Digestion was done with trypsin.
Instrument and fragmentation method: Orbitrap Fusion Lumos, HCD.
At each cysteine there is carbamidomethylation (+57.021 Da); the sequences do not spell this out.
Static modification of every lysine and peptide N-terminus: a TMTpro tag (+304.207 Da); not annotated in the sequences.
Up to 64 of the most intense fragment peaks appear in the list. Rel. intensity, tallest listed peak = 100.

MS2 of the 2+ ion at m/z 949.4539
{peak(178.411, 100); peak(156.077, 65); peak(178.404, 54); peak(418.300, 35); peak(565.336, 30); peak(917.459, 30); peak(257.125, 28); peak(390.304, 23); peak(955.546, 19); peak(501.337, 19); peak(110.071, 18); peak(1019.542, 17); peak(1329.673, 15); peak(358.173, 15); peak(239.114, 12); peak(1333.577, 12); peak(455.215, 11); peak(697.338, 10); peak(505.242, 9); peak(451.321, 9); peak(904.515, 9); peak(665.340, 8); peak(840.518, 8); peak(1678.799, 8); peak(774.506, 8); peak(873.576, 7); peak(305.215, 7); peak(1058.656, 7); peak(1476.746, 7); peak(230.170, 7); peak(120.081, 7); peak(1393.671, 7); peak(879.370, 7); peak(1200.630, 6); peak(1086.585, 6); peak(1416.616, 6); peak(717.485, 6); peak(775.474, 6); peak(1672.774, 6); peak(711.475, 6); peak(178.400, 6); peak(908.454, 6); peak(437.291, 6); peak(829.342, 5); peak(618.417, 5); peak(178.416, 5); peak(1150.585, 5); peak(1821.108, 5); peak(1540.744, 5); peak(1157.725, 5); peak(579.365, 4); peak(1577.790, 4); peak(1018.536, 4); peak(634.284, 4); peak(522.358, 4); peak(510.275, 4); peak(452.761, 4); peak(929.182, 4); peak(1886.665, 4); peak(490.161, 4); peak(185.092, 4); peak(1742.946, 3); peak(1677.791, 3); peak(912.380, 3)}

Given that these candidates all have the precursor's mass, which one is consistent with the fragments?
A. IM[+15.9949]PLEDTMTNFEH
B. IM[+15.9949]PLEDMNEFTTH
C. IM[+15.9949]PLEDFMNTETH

Candidate B: IM[+15.9949]PLEDMNEFTTH.

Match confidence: 99%
Ion assignments: 156.08: y1+, 257.13: y2+, 358.17: y3+, 505.24: y4+, 634.28: y5+, 879.37: y7+, 1333.58: y11+, 418.30: b1+, 565.34: b2+, 775.47: b4+, 904.52: b5+, 1019.54: b6+, 1150.59: b7+, 1393.67: b9+, 1540.74: b10+, 239.11: y2-H2O+, 1416.62: y12-CH4SO+, 501.34: b2-CH4SO+, 711.48: b4-CH4SO+, 840.52: b5-CH4SO+, 955.55: b6-CH4SO+, 1086.59: b7-CH4SO+, 1200.63: b8-CH4SO+, 1329.67: b9-CH4SO+, 1476.75: b10-CH4SO+, 1577.79: b11-CH4SO+, 390.30: a1+, 917.46: precursor-CH4SO++, 455.22: internal PLED, 490.16: internal EDMN, 110.07: Imm-H, 120.08: Imm-F, 305.22: tag ion